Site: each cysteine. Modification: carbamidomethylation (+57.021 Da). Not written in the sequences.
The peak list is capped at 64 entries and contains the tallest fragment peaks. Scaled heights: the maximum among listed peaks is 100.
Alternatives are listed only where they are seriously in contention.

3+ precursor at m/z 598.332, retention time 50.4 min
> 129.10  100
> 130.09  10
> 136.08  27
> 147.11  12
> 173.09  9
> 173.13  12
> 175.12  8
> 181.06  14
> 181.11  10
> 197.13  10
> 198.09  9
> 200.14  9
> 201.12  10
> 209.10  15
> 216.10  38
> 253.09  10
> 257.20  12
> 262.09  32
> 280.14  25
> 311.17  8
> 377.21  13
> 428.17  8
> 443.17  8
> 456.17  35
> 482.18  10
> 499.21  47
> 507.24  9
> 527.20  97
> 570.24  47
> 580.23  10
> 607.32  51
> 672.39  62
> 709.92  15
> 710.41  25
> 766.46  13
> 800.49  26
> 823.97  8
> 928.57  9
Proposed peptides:
1. M(+15.99)NLYDVIKKPVVTEK: 0.99
Bond coverage: 6 of 14
Protein: Large ribosomal subunit protein uL23 (rplW, A0AAX1K133)
Location: 1-15
Organism: Streptococcus mutans
Neutral mass: 1791.974 Da
Residues whose order the peaks leave open: M1-N2, Y4-K8, P10-V12, T13-E14
Fragment assignments:
y1: 147.11
y3: 377.21
y6: 672.39
y7: 800.49
y12++: 709.92
y13++: 766.46
b2: 262.09
y1-H2O: 129.10
y1-NH3: 130.09
b2-CH4SO: 198.09
b3-CH4SO: 311.17
imm. Y: 136.08
y12++ M+1: 710.41

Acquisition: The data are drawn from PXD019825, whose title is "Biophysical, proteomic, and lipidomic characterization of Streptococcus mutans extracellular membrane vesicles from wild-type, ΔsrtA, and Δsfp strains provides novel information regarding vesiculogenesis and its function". Origin (species): Streptococcus mutans serotype C. Enzyme: trypsin. The data come from Q Exactive HF.